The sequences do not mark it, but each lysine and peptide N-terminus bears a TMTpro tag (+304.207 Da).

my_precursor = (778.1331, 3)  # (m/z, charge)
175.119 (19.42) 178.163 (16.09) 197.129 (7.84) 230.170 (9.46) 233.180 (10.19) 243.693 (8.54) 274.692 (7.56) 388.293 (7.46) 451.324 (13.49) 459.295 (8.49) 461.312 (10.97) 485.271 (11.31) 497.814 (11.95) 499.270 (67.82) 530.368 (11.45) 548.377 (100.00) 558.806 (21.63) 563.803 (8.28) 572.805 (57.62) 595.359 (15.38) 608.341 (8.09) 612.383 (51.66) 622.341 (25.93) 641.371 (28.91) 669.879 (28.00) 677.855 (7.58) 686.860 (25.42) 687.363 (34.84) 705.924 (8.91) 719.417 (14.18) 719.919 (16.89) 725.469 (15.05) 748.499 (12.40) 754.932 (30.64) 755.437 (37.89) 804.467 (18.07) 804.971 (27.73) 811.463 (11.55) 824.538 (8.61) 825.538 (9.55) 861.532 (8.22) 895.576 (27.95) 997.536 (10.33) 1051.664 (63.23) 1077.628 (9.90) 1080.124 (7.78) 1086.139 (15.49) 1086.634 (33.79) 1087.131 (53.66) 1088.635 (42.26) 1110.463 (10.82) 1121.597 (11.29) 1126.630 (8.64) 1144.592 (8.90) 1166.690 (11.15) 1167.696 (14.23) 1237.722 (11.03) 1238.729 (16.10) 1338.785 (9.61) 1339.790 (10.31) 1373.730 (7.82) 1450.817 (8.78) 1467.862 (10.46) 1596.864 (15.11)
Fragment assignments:
y1 +R	175.12
y5	612.38
y6 +I	725.47
y7 +V	824.54
y8 +A	895.58
y10 +GV	1051.66
y12 +AD	1237.72
y13 +T	1338.79
b3^2 +KEQ	497.81
b5 +TA	1166.69
b6^2 +D	641.37
b7^2 +G	669.88
b8^2 +V	719.42
b9^2 +A	754.93
b10^2 +V	804.47
y5-17	595.36
b8^2 M+1	719.92
b9^2 M+1	755.44
b10^2 M+1	804.97
b5 M+1	1167.70
y12 M+1	1238.73
y13 M+1	1339.79
Rank 1: KEQTADGVAVIPVLQR
Certainty: near certain
Lower-ranked matches: n/a
PTMs: only the fixed ones | Precursor mass error: +0.1 ppm | Backbone bonds with an ion: 10 of 15 | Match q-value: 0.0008 | From protein: ADP-sugar pyrophosphatase (NUDT5, Q9UKK9) | Neutral mass: 2331.377 Da | Residues the ladder does not order: K1-Q3, P12-Q15

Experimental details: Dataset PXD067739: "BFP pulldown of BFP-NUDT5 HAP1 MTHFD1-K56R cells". Species of origin: Homo sapiens. Sample conditions: strain: HAP1; material: cells; genotype: MTHFD1 K56R; extract: BFP pulldown. Protein cleavage by trypsin. Instrument: Orbitrap Fusion Lumos (fragmentation by HCD).